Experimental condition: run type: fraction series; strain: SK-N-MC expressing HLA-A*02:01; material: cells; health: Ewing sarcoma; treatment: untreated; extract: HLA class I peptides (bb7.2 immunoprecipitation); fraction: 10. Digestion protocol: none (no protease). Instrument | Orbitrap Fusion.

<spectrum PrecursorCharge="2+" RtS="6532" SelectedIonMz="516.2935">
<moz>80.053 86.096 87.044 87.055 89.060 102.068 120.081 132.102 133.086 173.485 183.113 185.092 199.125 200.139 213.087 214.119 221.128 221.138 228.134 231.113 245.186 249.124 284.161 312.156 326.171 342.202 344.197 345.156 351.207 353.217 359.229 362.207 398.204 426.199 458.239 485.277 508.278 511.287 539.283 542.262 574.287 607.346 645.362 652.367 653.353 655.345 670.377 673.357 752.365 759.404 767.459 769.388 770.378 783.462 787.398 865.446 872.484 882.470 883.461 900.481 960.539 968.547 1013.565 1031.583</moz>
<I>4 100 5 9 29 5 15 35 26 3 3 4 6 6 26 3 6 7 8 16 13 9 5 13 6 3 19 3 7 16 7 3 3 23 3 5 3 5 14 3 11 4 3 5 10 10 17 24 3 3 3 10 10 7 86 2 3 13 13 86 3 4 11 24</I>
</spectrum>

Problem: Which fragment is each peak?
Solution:
132.102 y1 +I
245.186 y2 +L
359.229 y3 +N
670.377 y6 +PDV
783.462 y7 +L
249.124 b2 +FT
362.207 b3 +L
574.287 b5 +PD
673.357 b6 +V
787.398 b7 +N
900.481 b8 +L
342.202 y3-NH3
652.367 y6-H2O
653.353 y6-NH3
231.113 b2-H2O
344.197 b3-H2O
655.345 b6-H2O
769.388 b7-H2O
770.378 b7-NH3
882.470 b8-H2O
883.461 b8-NH3
221.128 a2
645.362 a6
759.404 a7
872.484 a8
1031.583 precursor
185.092 internal-PD-CO
200.139 internal-NL-CO
213.087 internal-PD
214.119 internal-VN
228.134 internal-NL
312.156 internal-PDV
326.171 internal-LPD
426.199 internal-PDVN
539.283 internal-PDVNL
86.096 L/I immonium
87.055 N immonium
120.081 F immonium

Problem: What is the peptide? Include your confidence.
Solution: FTLPDVNLI
Match confidence: 0.99
Competing matches: none found

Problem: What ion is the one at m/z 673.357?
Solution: The peak at m/z 673.357 belongs to b6, i.e. the first 6 residues (FTLPDV), charge 1+.

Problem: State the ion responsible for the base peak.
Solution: Peak at m/z 86.096, assigned L/I immonium: the immonium ion of leucine or isoleucine.